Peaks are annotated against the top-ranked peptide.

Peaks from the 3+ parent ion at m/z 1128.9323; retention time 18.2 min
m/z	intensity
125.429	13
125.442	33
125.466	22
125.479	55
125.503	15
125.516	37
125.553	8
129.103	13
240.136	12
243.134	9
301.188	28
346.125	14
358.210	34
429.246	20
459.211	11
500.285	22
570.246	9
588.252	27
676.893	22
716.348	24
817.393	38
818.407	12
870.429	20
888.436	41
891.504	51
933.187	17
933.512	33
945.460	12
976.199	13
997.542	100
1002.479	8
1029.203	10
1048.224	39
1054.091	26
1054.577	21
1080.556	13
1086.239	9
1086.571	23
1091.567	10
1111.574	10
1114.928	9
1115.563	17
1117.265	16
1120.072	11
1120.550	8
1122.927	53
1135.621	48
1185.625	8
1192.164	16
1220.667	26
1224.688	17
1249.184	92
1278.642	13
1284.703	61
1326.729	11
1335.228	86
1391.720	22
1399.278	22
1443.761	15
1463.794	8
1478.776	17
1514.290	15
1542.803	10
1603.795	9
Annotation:
301.188 y3
358.210 y4
429.246 y5
500.285 y6
1224.688 y13
676.893 y14 2+
891.504 y18 2+
997.542 y20 2+
1054.091 y21 2+
1135.621 y22 2+
1192.164 y23 2+
1220.667 y24 2+
1249.184 y25 2+
1284.703 y26 2+
1335.228 y27 2+
1399.278 y28 2+
1463.794 y29 2+
1048.224 y31 3+
243.134 b2
459.211 b4
588.252 b5
716.348 b6
817.393 b7
888.436 b8
945.460 b9
1002.479 b10
1115.563 b11
1278.642 b12
1391.720 b13
1603.795 b15
1478.776 b28 2+
1514.290 b29 2+
1542.803 b30 2+
129.103 y1-H2O
1326.729 y27-NH3 2+
570.246 b5-H2O
870.429 b8-H2O
1122.927 precursor-H2O 3+
346.125 int(ESE)
Putative peptide: LESEEKTAGGLYIPDTAKEKPSRGEVVAAGPGK 0.99
Chemical formula: C147H242N40O51
Theoretical neutral mass: 3383.7573 Da
Error: +5.3 ppm
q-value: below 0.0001
Protein: Co-chaperonin GroES (groES, Q72AL5)
Protein positions: 15-47

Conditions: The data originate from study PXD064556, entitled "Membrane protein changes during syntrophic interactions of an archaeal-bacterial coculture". Organisms in this study: Nitratidesulfovibrio vulgaris str. Hildenborough and Methanococcus maripaludis S2. Protein digestion was performed with trypsin. MS instrument: Orbitrap Exploris 480 | fragmentation: HCD.